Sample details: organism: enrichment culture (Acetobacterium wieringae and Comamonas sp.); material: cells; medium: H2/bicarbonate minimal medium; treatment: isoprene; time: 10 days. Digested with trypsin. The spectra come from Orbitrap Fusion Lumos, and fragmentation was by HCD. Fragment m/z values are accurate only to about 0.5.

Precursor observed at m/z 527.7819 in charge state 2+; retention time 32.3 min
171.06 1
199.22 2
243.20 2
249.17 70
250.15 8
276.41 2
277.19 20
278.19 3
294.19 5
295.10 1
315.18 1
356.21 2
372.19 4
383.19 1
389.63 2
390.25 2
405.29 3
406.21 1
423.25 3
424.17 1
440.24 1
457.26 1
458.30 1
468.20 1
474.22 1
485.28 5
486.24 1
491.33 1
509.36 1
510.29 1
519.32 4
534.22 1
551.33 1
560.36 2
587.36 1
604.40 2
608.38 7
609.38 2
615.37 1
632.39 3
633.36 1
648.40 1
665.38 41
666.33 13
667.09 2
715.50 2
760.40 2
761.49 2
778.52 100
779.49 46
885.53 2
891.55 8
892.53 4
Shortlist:
- YILGGQEFK | near certain, 99%
Modifications: none
Molecular formula: C50H75N11O14
Calculated mass: 1053.5495 Da
Precursor error: -0.2 ppm
Share of listed intensity explained: 84%
Cleavages seen: 6 of 8
What each peak is: {"778.52": "y7", "249.17": "a2", "779.49": "y7 M+1", "665.38": "y6", "277.19": "b2", "666.33": "y6 M+1", "891.55": "y8", "608.38": "y5", "294.19": "y2", "892.53": "y8 M+1", "372.19": "b3-H2O", "423.25": "y3", "405.29": "y3-H2O", "632.39": "b6", "389.63": "y7++", "609.38": "y5 M+1", "424.17": "y3 M+1", "633.36": "b6 M+1"}